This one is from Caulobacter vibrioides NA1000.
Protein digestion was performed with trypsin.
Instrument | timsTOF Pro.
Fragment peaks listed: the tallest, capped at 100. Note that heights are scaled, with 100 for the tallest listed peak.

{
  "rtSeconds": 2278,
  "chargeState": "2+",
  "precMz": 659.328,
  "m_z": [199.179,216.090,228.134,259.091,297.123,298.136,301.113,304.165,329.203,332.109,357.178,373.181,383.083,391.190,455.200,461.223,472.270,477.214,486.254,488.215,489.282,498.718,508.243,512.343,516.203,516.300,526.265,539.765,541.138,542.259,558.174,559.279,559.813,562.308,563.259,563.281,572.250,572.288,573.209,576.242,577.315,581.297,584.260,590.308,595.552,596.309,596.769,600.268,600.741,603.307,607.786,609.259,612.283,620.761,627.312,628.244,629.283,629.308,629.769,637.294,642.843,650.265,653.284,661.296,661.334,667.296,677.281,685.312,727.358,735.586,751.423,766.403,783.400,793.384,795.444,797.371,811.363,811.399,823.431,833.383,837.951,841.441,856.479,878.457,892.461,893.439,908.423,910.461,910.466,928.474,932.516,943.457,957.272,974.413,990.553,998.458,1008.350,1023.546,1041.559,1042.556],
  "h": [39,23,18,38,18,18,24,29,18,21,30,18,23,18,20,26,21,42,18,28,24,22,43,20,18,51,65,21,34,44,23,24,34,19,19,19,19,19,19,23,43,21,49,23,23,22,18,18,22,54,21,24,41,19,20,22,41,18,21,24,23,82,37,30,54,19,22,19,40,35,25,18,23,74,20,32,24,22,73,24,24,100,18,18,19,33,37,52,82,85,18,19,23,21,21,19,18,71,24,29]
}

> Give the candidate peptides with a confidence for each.
LGGEGQSVLSLEE
Match confidence: almost certain, 99%

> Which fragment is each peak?
841.441 [b9]; 928.474 [b10]; 823.431 [b9-H2O]; 1023.546 [b11-H2O]; 910.461 [b10-H2O]; 542.259 [b6]; 477.214 [y4]; 629.283 [b7]; 259.091 [y2-H2O]; 357.178 [b4]; 1042.556 [b11 isotope]; 301.113 [internal GGEG]; 1041.559 [b11]; 590.308 [y5]; 572.288 [y5-H2O]; 228.134 [b3]

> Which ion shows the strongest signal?
Peak at m/z 841.441, assigned b9: the first 9 residues (LGGEGQSVL), charge 1+.

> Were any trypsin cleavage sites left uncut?
No missed sites.

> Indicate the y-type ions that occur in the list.
y4 and y5.

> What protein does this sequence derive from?
Threonine--tRNA ligase (thrS, B8GZS7), residues 617 to 629.